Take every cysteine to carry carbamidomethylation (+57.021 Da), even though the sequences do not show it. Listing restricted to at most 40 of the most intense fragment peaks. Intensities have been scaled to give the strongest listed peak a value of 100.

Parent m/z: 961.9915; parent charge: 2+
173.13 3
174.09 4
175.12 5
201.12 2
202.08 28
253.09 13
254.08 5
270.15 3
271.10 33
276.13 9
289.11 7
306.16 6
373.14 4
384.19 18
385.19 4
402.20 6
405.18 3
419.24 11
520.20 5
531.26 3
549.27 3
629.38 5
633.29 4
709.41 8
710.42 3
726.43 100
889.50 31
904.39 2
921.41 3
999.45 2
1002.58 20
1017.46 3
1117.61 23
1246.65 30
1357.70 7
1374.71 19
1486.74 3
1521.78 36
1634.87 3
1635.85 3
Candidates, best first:
  NSSIFQEDLYPPIIMR (confidence 99%)
Precursor mass error: +4.0 ppm
Intensity explained: 89%
Bonds covered: 13 of 15
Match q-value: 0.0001
Measured neutral mass: 1921.968 Da
Peak identities:
173.13 3 int SI-CO
174.09 4 a2
175.12 5 y1
201.12 2 int SI
202.08 28 b2
253.09 13 unknown
254.08 5 unknown
270.15 3 unknown
271.10 33 b3-H2O
276.13 9 int FQ
289.11 7 b3
306.16 6 y2
373.14 4 int QED
384.19 18 b4-H2O
385.19 4 unknown
402.20 6 b4
405.18 3 int FQE
419.24 11 y3
520.20 5 int FQED
531.26 3 b5-H2O
549.27 3 b5
629.38 5 y5
633.29 4 unknown
709.41 8 y6-NH3
710.42 3 unknown
726.43 100 y6
889.50 31 y7
904.39 2 unknown
921.41 3 unknown
999.45 2 unknown
1002.58 20 y8
1017.46 3 unknown
1117.61 23 y9
1246.65 30 y10
1357.70 7 unknown
1374.71 19 y11
1486.74 3 unknown
1521.78 36 y12
1634.87 3 y13
1635.85 3 unknown

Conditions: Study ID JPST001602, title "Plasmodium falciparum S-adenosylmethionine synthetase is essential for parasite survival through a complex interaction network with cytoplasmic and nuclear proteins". Sample conditions: organism: Plasmodium falciparum; strain: NF54; extract: streptavidin pull-down of biotinylated proteins; method: nanoLC-MS/MS Orbitrap Exploris 480 DDA positive mode. The digest was prepared with trypsin. Note that fragmentation was by HCD.